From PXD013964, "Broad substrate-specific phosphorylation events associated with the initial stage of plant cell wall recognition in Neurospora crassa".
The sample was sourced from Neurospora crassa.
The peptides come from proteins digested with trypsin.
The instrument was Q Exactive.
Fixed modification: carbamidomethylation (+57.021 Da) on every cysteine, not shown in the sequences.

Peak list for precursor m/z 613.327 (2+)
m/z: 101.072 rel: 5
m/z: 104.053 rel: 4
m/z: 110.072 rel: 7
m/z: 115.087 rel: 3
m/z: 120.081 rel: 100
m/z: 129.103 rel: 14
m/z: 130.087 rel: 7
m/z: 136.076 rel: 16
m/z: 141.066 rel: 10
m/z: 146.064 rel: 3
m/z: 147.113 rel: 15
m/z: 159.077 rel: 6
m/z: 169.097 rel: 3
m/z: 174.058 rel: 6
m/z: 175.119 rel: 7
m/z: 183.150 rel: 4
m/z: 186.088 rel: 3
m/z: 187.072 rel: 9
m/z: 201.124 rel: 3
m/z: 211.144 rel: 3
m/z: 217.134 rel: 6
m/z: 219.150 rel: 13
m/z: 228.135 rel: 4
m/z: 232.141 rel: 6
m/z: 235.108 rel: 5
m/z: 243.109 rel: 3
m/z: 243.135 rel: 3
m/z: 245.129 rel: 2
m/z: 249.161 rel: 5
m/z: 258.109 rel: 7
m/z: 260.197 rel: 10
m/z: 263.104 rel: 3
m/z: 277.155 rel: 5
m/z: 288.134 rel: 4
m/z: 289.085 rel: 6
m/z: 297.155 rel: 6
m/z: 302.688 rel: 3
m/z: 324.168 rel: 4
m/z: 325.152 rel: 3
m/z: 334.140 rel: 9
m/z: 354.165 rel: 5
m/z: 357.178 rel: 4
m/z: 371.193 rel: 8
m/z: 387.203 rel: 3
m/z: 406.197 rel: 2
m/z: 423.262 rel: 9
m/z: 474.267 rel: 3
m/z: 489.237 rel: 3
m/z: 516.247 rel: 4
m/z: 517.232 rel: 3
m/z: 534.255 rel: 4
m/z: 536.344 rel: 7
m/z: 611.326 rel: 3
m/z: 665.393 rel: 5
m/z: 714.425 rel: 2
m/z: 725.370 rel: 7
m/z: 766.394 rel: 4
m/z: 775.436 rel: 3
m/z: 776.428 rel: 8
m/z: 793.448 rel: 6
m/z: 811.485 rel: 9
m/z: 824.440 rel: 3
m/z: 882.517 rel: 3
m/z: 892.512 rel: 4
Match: ADFVQELYLK, 0.99
Calculated mass: 1224.6390 Da; Explained intensity: 63%; Cleavages seen: 8 of 9; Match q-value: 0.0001; Protein match: ATP synthase subunit H (NCU03199, Q7SGX0); Taxon: Neurospora crassa
Peak annotations: immonium Q at 101.072, immonium F at 120.081, y1-H2O at 129.103, y1-NH3 at 130.087, immonium Y at 136.076, y1 at 147.113, a2 at 159.077, b2 at 187.072, internal VQ at 228.135, internal DF-CO at 235.108, internal EL at 243.135, internal LY-CO at 249.161, internal QE at 258.109, y2 at 260.197, internal DF at 263.104, internal LY at 277.155, b3 at 334.140, internal VQE at 357.178, internal QEL at 371.193, internal ELY at 406.197, y3 at 423.262, internal QELY at 534.255, y4 at 536.344, y5 at 665.393, y6-H2O at 775.436, y6-NH3 at 776.428, y6 at 793.448, y7 at 892.512